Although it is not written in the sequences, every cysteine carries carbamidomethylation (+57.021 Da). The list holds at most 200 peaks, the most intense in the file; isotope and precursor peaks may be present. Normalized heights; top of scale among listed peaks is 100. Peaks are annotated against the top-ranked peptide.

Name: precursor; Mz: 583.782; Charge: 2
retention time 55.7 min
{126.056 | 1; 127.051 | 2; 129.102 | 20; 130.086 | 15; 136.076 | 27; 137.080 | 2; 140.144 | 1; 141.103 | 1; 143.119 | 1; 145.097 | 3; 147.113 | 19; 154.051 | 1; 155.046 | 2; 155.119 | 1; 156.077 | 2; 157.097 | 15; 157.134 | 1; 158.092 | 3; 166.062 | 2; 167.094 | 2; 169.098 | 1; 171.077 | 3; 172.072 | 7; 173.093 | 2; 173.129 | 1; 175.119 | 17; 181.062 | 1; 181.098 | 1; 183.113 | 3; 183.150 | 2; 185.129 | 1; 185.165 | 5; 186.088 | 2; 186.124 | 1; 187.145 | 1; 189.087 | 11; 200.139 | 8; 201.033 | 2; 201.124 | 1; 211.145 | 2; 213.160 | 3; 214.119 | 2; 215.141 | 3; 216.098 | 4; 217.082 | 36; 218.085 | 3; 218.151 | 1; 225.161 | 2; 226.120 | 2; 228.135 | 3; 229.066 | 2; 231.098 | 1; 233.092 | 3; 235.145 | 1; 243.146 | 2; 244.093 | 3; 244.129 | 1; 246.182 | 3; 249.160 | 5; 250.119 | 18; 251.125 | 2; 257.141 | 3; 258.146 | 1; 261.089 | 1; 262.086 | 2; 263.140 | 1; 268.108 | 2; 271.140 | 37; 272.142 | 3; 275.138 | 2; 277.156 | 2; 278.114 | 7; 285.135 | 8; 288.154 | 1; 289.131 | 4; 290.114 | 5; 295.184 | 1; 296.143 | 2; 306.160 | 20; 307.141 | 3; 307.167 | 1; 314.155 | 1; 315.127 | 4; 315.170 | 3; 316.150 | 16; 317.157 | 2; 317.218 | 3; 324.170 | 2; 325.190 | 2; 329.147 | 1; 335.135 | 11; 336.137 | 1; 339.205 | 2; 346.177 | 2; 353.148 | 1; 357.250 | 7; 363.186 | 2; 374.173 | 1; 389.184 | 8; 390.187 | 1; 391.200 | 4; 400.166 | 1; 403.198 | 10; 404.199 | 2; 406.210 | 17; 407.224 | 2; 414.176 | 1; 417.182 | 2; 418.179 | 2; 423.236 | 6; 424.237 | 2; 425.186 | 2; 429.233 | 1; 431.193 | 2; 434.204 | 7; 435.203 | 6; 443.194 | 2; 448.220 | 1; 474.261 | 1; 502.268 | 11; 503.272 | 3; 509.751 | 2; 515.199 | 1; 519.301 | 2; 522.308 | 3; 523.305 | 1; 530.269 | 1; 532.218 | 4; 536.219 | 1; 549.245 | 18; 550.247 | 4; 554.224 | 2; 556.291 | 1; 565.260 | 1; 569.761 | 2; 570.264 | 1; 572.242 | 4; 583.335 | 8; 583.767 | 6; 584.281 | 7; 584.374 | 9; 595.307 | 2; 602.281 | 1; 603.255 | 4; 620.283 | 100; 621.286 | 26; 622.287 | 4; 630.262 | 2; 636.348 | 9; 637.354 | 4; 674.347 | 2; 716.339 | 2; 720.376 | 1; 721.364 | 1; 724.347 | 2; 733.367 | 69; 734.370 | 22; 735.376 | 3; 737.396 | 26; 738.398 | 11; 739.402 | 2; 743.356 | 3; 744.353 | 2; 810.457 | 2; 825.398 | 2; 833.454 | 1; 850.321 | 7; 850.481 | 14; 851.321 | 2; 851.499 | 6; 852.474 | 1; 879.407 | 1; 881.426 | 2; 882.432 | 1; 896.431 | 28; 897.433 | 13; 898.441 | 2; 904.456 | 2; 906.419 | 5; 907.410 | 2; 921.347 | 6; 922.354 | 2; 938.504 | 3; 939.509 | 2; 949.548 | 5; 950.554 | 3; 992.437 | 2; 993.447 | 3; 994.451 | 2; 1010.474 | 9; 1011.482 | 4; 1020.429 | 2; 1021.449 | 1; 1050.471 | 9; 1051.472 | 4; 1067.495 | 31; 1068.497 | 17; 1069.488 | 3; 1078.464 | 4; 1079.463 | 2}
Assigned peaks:
129.10	a_2
136.08	imm. Y
137.08	imm. Y isotope
157.10	b_2
157.13	IA-CO internal
158.09	y_1-NH3
172.07	GN internal
175.12	y_1
185.13	IA internal
186.09	AN internal
216.10	NE-CO internal
243.15	a_3
244.09	NE internal
249.16	YI-CO internal
250.12	NY-CO internal
251.13	NY-CO internal isotope
261.09	EM internal
271.14	b_3
272.14	b_3 isotope
277.16	YI internal
278.11	NY internal
289.13	y_2-NH3
306.16	y_2
335.14	GNY internal
336.14	GNY internal isotope
391.20	NYI internal
406.21	a_4
417.18	b_4-NH3
418.18	y_3-NH3
434.20	b_4
448.22	GNYI internal
532.22	y_4-NH3
549.25	y_4
550.25	y_4 isotope
603.26	y_5-NH3
620.28	y_5
621.29	y_5 isotope
622.29	y_5 2nd isotope
716.34	y_6-NH3
733.37	y_6
734.37	y_6 isotope
735.38	y_6 2nd isotope
879.41	y_7-NH3
896.43	y_7
897.43	y_7 isotope
898.44	y_7 2nd isotope
993.45	y_8-NH3
994.45	y_8-NH3 isotope
1010.47	y_8
1011.48	y_8 isotope
1050.47	y_9-NH3
1051.47	y_9-NH3 isotope
1067.50	y_9
1068.50	y_9 isotope
Interpretation: VGNYIANEMR
Conf.: highly likely, 90%
Other candidates: nothing close
Modifications: none | Formula: C49H79N15O16S | Share of listed intensity explained: 55% | Bond coverage: 8 of 9 | Protein: Glutaminyl-peptide cyclotransferase (A0A8R2GA92) | Protein positions: 75-84 | Protein's organism: Bombyx mori | Measured neutral mass: 1165.549 Da

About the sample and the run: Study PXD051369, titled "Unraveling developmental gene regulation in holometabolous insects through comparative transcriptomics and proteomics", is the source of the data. Biological source: Bombyx mori. Experimental condition: material: whole animal; time: egg, freshly laid (white); stage: egg. The proteins were cleaved with trypsin. The peptide ions were fragmented by HCD; the mass spectrometer was Orbitrap Exploris 480.